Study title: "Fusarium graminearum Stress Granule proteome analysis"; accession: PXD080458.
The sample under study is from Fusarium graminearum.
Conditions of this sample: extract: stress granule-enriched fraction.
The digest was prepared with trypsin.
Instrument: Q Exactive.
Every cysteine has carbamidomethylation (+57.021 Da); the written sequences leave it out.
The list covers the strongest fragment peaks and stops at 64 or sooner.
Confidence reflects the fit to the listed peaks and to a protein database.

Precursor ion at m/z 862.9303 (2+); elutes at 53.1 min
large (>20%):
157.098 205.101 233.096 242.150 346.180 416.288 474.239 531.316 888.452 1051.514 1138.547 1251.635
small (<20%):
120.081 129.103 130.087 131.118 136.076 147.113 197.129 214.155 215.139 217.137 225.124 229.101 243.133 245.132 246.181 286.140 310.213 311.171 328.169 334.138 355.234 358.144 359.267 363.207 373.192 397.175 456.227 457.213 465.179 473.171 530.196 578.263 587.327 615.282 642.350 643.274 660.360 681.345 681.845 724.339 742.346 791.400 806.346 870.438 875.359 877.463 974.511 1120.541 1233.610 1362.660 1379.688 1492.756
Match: TMLQISYPMEN(deam)GIVK
Probability: 0.99
Other candidates: none
Modifications: deamidation on N11; Calculated monoisotopic mass: 1723.8525 Da; Matched intensity: 85%; Bonds covered: 13 of 14; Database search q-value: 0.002; Protein match: Chromosome 2, complete genome (FG04485.1, I1RKR9); Protein positions: 65-79; Taxon: Gibberella zeae; Order not shown by the fragments: T1-M2
Ion assignments: 888.45 = y8, 1138.55 = y10, 233.10 = b2, 242.15 = int. LQ, 205.10 = a2, 416.29 = y4, 531.32 = y5, 1251.64 = y11, 346.18 = b3, 1051.51 = y9, 474.24 = b4, 643.27 = int. PMEN(deam)GI, 358.14 = int. PME, 660.36 = y6, 870.44 = y8-18, 1362.66 = y12-17, 246.18 = y2, 530.20 = int. PMEN(deam)G, 136.08 = immonium Y, 214.16 = int. LQ-28, 373.19 = int. MLQ, 587.33 = b5, 147.11 = y1, 129.10 = y1-18, 328.17 = b3-18, 1120.54 = y10-18, 456.23 = b4-18, 791.40 = y7, 473.17 = int. PMEN(deam), 1379.69 = y12, 642.35 = y6-18, 286.14 = int. N(deam)GI, 457.21 = b4-17, 681.85 = y12-18^2+ M+1, 681.35 = y12-18^2+, 245.13 = int. ML, 229.10 = int. PM, 130.09 = y1-17, 1233.61 = y11-18, 217.14 = int. ML-28, 355.23 = int. LQI, 359.27 = y3